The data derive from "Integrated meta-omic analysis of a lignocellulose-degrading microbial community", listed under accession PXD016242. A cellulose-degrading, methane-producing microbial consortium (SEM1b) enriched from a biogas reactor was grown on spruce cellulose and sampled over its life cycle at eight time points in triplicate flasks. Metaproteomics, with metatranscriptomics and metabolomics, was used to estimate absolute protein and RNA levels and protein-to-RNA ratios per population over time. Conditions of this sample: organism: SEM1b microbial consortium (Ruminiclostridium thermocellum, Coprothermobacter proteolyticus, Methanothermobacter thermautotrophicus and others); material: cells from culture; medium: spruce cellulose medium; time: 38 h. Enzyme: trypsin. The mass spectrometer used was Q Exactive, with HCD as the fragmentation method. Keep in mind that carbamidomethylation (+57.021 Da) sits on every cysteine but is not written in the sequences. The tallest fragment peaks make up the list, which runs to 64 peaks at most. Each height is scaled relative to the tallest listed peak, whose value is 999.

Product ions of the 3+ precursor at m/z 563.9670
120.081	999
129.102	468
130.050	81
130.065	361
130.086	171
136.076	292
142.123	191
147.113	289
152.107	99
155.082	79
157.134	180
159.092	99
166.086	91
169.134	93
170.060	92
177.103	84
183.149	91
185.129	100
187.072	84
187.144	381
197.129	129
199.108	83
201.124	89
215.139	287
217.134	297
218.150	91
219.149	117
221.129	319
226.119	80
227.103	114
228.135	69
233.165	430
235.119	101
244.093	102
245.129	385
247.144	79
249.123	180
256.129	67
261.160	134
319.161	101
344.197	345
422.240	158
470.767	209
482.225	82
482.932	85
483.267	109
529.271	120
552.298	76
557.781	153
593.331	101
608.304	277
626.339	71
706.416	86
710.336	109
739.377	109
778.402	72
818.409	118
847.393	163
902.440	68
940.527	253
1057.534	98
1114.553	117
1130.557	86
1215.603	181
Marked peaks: 147.113 [y1], 218.150 [y2], 593.331 [y5], 706.416 [y6], 422.240 [y7++], 940.527 [y8], 470.767 [y8++], 552.298 [y9++], 482.932 [y12+++], 244.093 [b3], 847.393 [b8], 129.102 [y1-H2O], 130.086 [y1-NH3], 201.124 [y2-NH3], 344.197 [PFV internal], 120.081 [imm. F], 136.076 [imm. Y], 483.267 [y12+++ M+1]
Putative peptide: GGEPFVYPHLFEVAK
Assignment confidence: 90%
Mods: none
Chemical formula: C82H116N18O21
Precursor mass error: +13.6 ppm
Intensity explained: 38%
Bond coverage: 8 of 14
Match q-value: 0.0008
Source protein: Fe-S oxidoreductase (COPRO5265_1239, B5Y9U8)
Position in protein: 159-173
Taxon: Coprothermobacter proteolyticus
Neutral mass: 1688.879 Da
Termini: one end was not made by the enzyme
Order not shown by the fragments: G1-E3, P4-V6, F11-V13